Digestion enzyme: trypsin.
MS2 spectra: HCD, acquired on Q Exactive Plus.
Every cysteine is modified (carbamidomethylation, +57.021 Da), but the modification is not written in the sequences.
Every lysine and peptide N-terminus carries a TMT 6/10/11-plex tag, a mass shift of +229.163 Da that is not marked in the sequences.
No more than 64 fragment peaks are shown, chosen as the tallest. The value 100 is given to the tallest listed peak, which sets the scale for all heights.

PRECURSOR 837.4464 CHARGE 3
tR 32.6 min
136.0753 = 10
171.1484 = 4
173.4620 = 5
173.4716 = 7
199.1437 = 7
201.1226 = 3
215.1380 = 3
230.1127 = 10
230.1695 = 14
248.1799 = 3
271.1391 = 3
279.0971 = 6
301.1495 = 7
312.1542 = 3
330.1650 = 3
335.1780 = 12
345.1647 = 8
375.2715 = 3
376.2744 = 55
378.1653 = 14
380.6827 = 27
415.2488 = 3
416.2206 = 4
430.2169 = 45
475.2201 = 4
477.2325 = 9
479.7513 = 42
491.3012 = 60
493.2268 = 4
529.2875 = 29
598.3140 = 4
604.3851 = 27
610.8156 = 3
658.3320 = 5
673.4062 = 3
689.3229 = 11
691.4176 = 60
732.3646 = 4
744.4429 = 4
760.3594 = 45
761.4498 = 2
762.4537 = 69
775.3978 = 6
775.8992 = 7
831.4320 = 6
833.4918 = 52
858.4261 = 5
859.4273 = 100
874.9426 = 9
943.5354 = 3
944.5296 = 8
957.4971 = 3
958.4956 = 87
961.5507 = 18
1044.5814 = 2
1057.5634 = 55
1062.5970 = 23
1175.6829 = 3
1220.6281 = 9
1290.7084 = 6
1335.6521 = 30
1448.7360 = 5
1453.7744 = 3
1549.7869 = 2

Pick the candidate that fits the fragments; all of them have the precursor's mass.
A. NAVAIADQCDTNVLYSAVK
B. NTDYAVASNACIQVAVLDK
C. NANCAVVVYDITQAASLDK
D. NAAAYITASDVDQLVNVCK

NANCAVVVYDITQAASLDK, labeled C.

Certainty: 99%
Identified fragments:
376.27 → y1
491.30 → y2
604.39 → y3
691.42 → y4
762.45 → y5
833.49 → y6
961.55 → y7
1062.60 → y8
1175.68 → y9
1290.71 → y10
1453.77 → y11
415.25 → b2
529.29 → b3
689.32 → b4
760.36 → b5
859.43 → b6
958.50 → b7
1057.56 → b8
1220.63 → b9
1335.65 → b10
1448.74 → b11
1549.79 → b12
673.41 → y4-H2O
744.44 → y5-H2O
943.54 → y7-H2O
944.53 → y7-NH3
1044.58 → y8-H2O
732.36 → a5
831.43 → a6
171.15 → internal-VV-CO
199.14 → internal-VV
201.12 → internal-SL
215.14 → internal-IT
230.11 → internal-TQ
271.14 → internal-QAA
279.10 → internal-YD
301.15 → internal-TQA
312.15 → internal-DIT-H2O
330.17 → internal-DIT
378.17 → internal-VYD
477.23 → internal-VVYD
493.23 → internal-YDIT
136.08 → Y immonium
230.17 → tag ion